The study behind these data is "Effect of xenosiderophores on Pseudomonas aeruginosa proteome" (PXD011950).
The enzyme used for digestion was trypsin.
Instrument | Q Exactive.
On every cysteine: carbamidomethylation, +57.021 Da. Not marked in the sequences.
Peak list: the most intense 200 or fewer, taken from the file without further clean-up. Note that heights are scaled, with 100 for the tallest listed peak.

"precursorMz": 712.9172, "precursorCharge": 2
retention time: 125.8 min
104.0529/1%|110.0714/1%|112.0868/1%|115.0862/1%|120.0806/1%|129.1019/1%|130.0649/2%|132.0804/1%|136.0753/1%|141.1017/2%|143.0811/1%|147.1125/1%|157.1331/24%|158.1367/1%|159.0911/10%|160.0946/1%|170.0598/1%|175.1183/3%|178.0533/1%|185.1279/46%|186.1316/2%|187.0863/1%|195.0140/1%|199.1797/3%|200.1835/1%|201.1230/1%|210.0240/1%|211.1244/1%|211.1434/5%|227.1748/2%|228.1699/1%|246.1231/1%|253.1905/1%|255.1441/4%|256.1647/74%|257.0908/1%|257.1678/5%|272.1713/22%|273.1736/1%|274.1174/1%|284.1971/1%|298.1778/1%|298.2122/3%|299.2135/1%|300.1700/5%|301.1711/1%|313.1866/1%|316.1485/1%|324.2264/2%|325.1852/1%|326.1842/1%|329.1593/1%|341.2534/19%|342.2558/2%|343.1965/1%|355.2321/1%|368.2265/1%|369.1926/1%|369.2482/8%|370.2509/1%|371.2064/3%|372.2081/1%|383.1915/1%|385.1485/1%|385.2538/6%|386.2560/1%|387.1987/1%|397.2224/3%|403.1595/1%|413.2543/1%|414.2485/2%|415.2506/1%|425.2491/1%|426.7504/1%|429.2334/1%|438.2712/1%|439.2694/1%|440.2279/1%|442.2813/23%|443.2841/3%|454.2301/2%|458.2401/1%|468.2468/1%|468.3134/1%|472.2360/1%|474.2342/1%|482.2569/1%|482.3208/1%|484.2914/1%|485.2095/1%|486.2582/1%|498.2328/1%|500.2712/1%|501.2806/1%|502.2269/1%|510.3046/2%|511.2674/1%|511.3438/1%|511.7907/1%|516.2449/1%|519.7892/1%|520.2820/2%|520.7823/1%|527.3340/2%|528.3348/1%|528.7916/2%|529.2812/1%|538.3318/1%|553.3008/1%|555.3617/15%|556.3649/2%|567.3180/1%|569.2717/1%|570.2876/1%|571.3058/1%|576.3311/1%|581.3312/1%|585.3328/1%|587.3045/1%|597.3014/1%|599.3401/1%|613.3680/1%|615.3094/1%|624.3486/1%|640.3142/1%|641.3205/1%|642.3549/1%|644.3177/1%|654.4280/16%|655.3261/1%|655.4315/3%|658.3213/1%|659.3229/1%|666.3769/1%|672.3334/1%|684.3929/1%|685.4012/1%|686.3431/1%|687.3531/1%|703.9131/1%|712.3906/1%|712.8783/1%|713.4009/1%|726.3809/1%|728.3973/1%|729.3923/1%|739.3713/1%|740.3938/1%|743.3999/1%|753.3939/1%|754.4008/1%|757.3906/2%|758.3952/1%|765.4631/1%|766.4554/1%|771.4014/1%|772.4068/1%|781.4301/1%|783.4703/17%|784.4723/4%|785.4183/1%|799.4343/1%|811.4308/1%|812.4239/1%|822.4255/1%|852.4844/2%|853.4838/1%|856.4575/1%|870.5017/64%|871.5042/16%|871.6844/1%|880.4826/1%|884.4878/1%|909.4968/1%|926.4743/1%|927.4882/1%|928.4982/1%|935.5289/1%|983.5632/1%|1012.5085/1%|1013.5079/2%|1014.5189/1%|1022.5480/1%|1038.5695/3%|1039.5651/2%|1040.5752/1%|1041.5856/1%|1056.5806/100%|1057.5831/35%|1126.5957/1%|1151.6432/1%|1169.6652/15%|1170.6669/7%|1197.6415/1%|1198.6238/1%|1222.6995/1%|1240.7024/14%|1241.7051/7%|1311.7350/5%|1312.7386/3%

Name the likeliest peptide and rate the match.
IAAIWSEVLGLPR, confident

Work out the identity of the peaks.
y1 175.1183
y2 272.1713
y3 385.2538
y5 555.3617
y6 654.4280
y7 783.4703
y8 870.5017
y9 1056.5806
y9++ 528.7916
y10 1169.6652
y10++ 585.3328
y11 1240.7024
y12 1311.7350
b2 185.1279
b3 256.1647
b4 369.2482
b6 642.3549
b7 771.4014
y2-NH3 255.1441
y3-NH3 368.2265
y4-NH3 425.2491
y5-NH3 538.3318
y7-H2O 765.4631
y8-H2O 852.4844
y8-H2O++ 426.7504
y9-H2O 1038.5695
y9-H2O++ 519.7892
y9-NH3++ 520.2820
y10-H2O 1151.6432
y10-H2O++ 576.3311
y11-H2O 1222.6995
b6-H2O 624.3486
b7-H2O 753.3939
a2 157.1331
a3 228.1699
a4 341.2534
precursor-H2O++ 703.9131
internal AA-CO 115.0862
internal AA 143.0811
internal LP 211.1434
internal WS-CO 246.1231
internal WS 274.1174
internal LGL 284.1971
internal IW 300.1700
internal SEV 316.1485
internal IWS-H2O 369.1926
internal AIW 371.2064
internal WSE-H2O 385.1485
internal IWS 387.1987
internal WSE 403.1595
internal SEVL 429.2334
internal AIWS 458.2401
internal WSEV 502.2269
internal IWSE 516.2449
Imm-R-NH3 112.0868
Imm-W 159.0911
a2 isotope 158.1367
Imm-W isotope 160.0946
b2 isotope 186.1316
b3 isotope 257.1678
y2 isotope 273.1736
internal IW isotope 301.1711
a4 isotope 342.2558
b4 isotope 370.2509
internal AIW isotope 372.2081
y3 isotope 386.2560
y9-NH3++ isotope 520.7823
y5 isotope 556.3649
y6 isotope 655.4315
b7-H2O isotope 754.4008
b7 isotope 772.4068
y7 isotope 784.4723
y8-H2O isotope 853.4838
y8 isotope 871.5042
y9-H2O isotope 1039.5651
y9-H2O 2nd isotope 1040.5752
y9-H2O 3rd isotope 1041.5856
y9 isotope 1057.5831
y10 isotope 1170.6669
y11 isotope 1241.7051
y12 isotope 1312.7386

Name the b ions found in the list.
b2, b3, b4, b6 and b7.